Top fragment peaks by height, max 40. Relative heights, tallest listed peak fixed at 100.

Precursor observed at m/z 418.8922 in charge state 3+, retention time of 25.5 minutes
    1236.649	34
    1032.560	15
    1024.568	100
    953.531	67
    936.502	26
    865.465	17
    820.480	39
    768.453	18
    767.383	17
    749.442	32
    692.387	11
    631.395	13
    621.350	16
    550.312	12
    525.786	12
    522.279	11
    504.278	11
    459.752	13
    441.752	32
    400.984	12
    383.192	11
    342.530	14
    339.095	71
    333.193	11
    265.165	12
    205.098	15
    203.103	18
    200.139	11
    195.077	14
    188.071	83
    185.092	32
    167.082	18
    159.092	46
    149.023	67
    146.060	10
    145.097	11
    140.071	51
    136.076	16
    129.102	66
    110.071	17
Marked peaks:
- 1024.568: y9
- 953.531: y8
- 159.092: immonium W
- 441.752: y7^2+
- 936.502: y8-17
- 203.103: a2
- 768.453: y6
- 865.465: y7-17
- 110.071: immonium H
- 1032.560: b10-18
- 205.098: y1
- 631.395: y5
- 525.786: b10^2+
- 333.193: y2
- 504.278: y9-17^2+
First choice: ETAANHKVAKW
Match confidence: very strong
PTMs: none | Chemical formula: C56H87N17O16 | Calculated monoisotopic mass: 1253.6517 Da | Explained intensity: 38% | Bond coverage: 7 of 10 | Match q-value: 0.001 | Protein match: Dual E2 ubiquitin-conjugating enzyme/E3 ubiquitin-protein ligase BIRC6 (BIRC6, Q9NR09) | Position in protein: 206-216 | Protein's organism: Homo sapiens | Observed mass: 1253.655 Da

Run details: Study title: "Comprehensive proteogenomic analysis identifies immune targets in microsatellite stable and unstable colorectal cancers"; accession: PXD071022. Sample: Homo sapiens. Conditions of this sample: material: primary tumor tissue (large intestine); clinical group: colorectal adenocarcinoma; extract: HLA class I peptides (W6/32 immunoprecipitation). There was no protease digestion in this experiment. Run on Orbitrap Ascend.